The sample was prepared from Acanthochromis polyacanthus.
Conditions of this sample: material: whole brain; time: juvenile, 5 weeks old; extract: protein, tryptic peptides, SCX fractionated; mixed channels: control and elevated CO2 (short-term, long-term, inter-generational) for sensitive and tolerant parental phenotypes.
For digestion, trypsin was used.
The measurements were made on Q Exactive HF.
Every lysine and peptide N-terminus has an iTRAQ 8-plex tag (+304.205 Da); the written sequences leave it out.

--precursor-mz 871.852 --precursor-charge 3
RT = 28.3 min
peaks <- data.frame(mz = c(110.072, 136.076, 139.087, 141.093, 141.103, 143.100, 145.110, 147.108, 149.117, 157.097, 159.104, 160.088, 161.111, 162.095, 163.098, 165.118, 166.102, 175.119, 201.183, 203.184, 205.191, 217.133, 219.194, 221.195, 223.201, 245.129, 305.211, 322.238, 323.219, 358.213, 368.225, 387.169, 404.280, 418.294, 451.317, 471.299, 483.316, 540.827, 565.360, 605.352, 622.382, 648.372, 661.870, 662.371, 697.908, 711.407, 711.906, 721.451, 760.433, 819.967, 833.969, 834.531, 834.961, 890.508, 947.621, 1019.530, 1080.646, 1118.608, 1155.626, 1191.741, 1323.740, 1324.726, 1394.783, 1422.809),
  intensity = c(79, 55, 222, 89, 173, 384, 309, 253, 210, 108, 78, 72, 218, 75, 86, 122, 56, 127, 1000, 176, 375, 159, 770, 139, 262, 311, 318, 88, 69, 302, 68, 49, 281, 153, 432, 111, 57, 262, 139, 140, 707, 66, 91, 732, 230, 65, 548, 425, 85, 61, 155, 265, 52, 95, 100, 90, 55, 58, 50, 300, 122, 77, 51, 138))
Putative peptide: VKEDENVPFLLVGNK (prob. 0.99)
Molecular formula: C98[13C]21H197N28[15N]3O33
Bonds covered: 13 of 14
Neutral mass: 2612.534 Da
Order taken from the database: K2-E3
Ions assigned:
662.371 b6(2+)
622.382 y3
711.906 b7(2+)
451.317 y1
721.451 y4
305.211 cleaved tag
358.213 internal-PFL
1191.741 y8
404.280 b1
834.531 y5
540.827 b4(2+)
833.969 b9(2+)
605.352 b5(2+)
565.360 y2
1422.809 b7
1323.740 b6
471.299 internal-PFLL
947.621 y6
890.508 b10(2+)
760.433 b8(2+)
483.316 b3(2+)
1080.646 b4